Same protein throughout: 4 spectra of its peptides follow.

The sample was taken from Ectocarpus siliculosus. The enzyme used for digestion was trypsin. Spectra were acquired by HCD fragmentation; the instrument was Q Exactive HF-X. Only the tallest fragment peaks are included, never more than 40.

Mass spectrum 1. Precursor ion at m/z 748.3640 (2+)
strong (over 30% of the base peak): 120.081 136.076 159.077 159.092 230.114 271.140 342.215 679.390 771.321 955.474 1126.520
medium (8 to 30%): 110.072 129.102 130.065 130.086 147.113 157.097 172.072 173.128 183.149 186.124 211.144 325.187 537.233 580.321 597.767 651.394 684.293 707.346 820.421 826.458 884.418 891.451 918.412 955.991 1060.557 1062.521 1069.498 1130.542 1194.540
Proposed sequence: VGNVGNALSFM[Oxidation]NEK
Probability correct: 0.99
Other possibilities: n/a
Interpreted peaks: imm F 120.08; a2 129.10; y1-NH3 130.09; y1 147.11; b2 157.10; b3 271.14; y4 537.23; y7-CH4SO 820.42; y7 884.42; y8-CH4SO 891.45; y10-CH4SO 1062.52; y9 1069.50; y10 1126.52

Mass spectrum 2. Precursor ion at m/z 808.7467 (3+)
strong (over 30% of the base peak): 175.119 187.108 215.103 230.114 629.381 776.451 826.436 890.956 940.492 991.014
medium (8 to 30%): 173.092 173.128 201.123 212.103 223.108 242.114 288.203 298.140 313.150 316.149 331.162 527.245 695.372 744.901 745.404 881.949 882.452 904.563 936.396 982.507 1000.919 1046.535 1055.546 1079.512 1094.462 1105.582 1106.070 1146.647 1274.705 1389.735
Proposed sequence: DVTQTVEYVDQNQKFPMLLR
Probability correct: 0.99
Other possibilities: n/a
Interpreted peaks: int(VT-CO) 173.13; y1 175.12; a2 187.11; int(VT) 201.12; int(TQ-H2O) 212.10; b2 215.10; int(TQ) 230.11; y2 288.20; b3-H2O 298.14; int(TQT-H2O) 313.15; b3 316.15; int(TQT) 331.16; b5-H2O 527.25; y5 629.38; y11++ 695.37; y12++ 744.90; y12++ isotope 745.40; y6 776.45; y13++ 826.44; y14-H2O++ 881.95; y14-NH3++ 882.45; y14++ 890.96; y15++ 940.49; y16-NH3++ 982.51; y16++ 991.01; y17-NH3++ 1046.54; y9 1146.65; y10 1274.71; y11 1389.74

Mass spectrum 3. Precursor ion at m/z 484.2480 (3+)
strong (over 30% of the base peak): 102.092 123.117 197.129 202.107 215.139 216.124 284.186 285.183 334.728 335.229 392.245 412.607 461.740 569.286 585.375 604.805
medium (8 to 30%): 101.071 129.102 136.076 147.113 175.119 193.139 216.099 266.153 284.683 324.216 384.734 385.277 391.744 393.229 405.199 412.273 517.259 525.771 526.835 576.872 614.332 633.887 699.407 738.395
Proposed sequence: ELASQIYDEARR
Probability correct: 0.99
Other possibilities: n/a
Interpreted peaks: imm Q 101.07; imm Y 136.08; y1 175.12; a2 215.14; y4++ 266.15; y6++ 405.20; y7++ 461.74; y8-NH3++ 517.26; y8++ 525.77; y9++ 569.29; y10++ 604.81

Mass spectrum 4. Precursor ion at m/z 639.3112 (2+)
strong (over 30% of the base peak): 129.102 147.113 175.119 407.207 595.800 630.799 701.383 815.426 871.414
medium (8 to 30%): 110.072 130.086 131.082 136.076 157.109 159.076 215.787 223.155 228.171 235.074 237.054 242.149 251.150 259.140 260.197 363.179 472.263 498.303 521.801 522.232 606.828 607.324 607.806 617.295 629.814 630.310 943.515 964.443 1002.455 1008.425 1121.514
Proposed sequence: RIVEEEDMTR
Probability correct: 0.99
Other possibilities: n/a
Interpreted peaks: y1-H2O 157.11; y1 175.12; y2-NH3 259.14; y3 407.21; b4 498.30; y4 522.23; prec-H2O++ 630.31; prec-NH3++ 630.80; b7 871.41; b8 1002.46; y8 1008.43; y9 1121.51

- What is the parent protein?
  RNA helicase (Esi_0186_0022, D8LH21).

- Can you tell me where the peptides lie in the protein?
  ELASQIYDEARR (299-310), RIVEEEDMTR (385-394), DVTQTVEYVDQNQKFPMLLR (436-455), VGNVGNALSFMNEK (557-570).

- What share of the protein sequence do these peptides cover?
  Of 699 residues, they cover 56 (8%).